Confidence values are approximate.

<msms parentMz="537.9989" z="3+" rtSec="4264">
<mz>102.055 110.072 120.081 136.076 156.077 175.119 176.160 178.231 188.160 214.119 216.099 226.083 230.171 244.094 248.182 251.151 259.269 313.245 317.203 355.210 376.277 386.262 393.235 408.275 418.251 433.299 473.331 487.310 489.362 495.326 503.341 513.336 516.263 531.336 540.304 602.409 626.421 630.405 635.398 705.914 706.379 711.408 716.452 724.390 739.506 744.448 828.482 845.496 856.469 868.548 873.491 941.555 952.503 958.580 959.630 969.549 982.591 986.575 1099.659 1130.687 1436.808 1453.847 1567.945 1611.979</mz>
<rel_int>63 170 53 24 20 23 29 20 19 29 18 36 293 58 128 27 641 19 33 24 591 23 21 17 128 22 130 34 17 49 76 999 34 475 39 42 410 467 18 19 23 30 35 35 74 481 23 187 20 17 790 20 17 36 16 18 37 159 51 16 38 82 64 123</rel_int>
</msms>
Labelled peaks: 376.277 = y1 +K(+229.16) | 513.336 = y2 +H | 626.421 = y3 +L | 739.506 = y4 +I | 868.548 = y5 +E | 982.591 = y6 +N | 317.203 = b1 +(+229.16)-S | 418.251 = b2 +T | 531.336 = b3 +L | 630.405 = b4 +V | 744.448 = b5 +N | 873.491 = b6 +E | 986.575 = b7 +I | 1099.659 = b8 +L | 495.326 = y2-H2O | 856.469 = b6-NH3 | 969.549 = b7-NH3 | 503.341 = a3 | 602.409 = a4 | 716.452 = a5 | 845.496 = a6 | 958.580 = a7 | 1611.979 = prec | 214.119 = VN internal | 216.099 = NE-CO internal | 226.083 = NE-H2O internal | 244.094 = NE internal | 251.151 = LH internal | 102.055 = imm E | 110.072 = imm H | 230.171 = cleaved tag
Sequences that fit:
  (+229.16)-STLVNEILHK(+229.16) (prob. 99%)
Elemental formula: C67[13C]8H128N16[15N]2O20
Calculated monoisotopic mass: 1610.9761 Da
Intensity explained: 77%
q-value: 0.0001
Protein match: UvrABC system protein A (uvrA, O34863)
Organism: Bacillus subtilis
Residues whose order the peaks leave open: none

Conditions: The specimen is from Bacillus subtilis PY79. The sample: strain: PY79; material: mature spores; extract: high pH reversed-phase peptide fraction; fraction: 6. The proteins underwent trypsin digestion. MS/MS acquired on Orbitrap Fusion.